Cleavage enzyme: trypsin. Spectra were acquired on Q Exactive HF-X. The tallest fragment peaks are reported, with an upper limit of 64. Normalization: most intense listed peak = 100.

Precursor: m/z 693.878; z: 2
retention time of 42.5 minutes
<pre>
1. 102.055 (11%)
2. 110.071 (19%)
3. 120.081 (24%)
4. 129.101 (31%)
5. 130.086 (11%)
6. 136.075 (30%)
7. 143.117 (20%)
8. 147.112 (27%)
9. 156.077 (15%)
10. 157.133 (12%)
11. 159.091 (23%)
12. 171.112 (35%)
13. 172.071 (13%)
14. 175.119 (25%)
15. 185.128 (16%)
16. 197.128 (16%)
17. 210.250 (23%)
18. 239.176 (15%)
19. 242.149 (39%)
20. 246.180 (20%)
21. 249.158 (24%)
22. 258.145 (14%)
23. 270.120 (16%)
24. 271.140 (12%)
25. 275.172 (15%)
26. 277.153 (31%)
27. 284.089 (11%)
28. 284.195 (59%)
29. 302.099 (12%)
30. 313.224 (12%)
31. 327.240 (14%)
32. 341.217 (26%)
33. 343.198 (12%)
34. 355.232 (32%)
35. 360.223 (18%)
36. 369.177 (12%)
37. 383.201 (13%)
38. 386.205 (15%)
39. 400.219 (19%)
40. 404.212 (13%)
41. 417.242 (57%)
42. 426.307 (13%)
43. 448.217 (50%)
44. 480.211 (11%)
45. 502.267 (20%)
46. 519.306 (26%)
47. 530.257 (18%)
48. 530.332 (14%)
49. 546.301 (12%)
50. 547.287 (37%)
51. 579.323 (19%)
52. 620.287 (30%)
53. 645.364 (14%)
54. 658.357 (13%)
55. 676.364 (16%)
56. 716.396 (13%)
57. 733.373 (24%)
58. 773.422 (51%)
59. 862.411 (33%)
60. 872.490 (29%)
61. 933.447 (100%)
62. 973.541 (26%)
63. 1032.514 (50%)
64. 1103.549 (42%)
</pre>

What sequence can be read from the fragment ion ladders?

Precursor (2+) at m/z 693.878: neutral mass 1385.741 Da.

Reading the y ions from the C-terminus, with water plus a proton (19.018) as the start:
y1 147.112: +128.094 = K
y2 275.172: +128.060 = Q
y3 404.212: +129.040 = E
y5 620.287: +216.075 = possibly D + T, or E + S (order not shown)
y6 733.373: +113.086 = L/I
y7 862.411: +129.038 = E
y8 933.447: +71.036 = A
y9 1032.514: +99.067 = V
y10 1103.549: +71.035 = A
What is left from the last y ion to MH+: 283.20 = a stretch of undetermined residues

Take a proton (1.007) as the start and read the b series from the N-terminus:
b2 171.112: +170.105 = possibly A + V, or G + L/I (order not shown)
b3 284.195: +113.083 = L/I
b4 355.232: +71.037 = A

Putting the steps together: {170.105}LAVAEL{216.075}EQK. This is not a full sequence. Leu and Ile weigh the same, so both are written L.

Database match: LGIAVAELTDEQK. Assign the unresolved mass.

Gap 170.105 -> LG (170.106)
Gap 216.075 -> TD (216.075)
Its calculated mass is 1385.740 Da, and the precursor gives 1385.741.

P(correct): 99%
Assigned peaks:
933.447,y_8
284.195,b_3
1032.514,y_9
1103.549,y_10
242.149,internal-GIA
171.112,b_2
862.411,y_7
355.232,b_4
129.101,y_1-H2O
620.287,y_5
147.112,y_1
341.217,internal-GIAV
733.373,y_6
143.117,a_2
386.205,y_3-H2O
275.172,y_2
258.145,y_2-NH3
327.240,a_4
404.212,y_3
130.086,y_1-NH3
102.055,imm(E)
Likely also present: EGDLTVGAVLSGNR/2 at m/z 694.36, with y_1 175.119, b_3 302.099, y_5 546.301, y_6 645.364, y_7 716.396, y_8 773.422, y_9 872.490, y_10 973.541